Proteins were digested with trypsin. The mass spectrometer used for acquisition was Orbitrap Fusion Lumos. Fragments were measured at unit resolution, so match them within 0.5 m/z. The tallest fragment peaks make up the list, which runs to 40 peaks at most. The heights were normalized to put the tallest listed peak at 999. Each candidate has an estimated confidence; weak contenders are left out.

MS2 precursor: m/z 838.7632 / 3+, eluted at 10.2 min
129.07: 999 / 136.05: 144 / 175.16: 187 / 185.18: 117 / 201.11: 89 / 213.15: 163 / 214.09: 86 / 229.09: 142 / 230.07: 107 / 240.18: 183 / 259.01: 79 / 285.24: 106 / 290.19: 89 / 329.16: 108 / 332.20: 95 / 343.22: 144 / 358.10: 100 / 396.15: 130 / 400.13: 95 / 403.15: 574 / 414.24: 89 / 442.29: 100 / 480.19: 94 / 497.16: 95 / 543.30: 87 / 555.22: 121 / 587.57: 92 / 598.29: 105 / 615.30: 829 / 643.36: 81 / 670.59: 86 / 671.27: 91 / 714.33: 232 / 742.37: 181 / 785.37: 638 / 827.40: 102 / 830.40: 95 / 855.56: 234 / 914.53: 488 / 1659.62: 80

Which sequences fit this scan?
- KTLDNVAIVEEEKMEAVPDVER (very strong)

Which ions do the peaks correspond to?
y5 at 615.30, y7 at 785.37, y3 at 403.15, y8 at 914.53, b8 at 855.56, y6 at 714.33, y1 at 175.16, b7 at 742.37, b2-17 at 213.15, b3 at 343.22, b5-17 at 555.22, a8 at 827.40, y14^2 at 830.40, y10^2 at 587.57, b6 or b12^2 at 671.27, a6 or y11-17^2 at 643.36, y14 at 1659.62

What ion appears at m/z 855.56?
What appears at m/z 855.56 is b8, namely the first 8 residues (KTLDNVAI), charge 1+.

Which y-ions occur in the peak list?
y1, y3, y5, y6, y7, y8, y10 and y14.

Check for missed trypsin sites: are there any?
No cut occurred after K1 and K13, so the count is 2.

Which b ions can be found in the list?
b3, b7 and b8.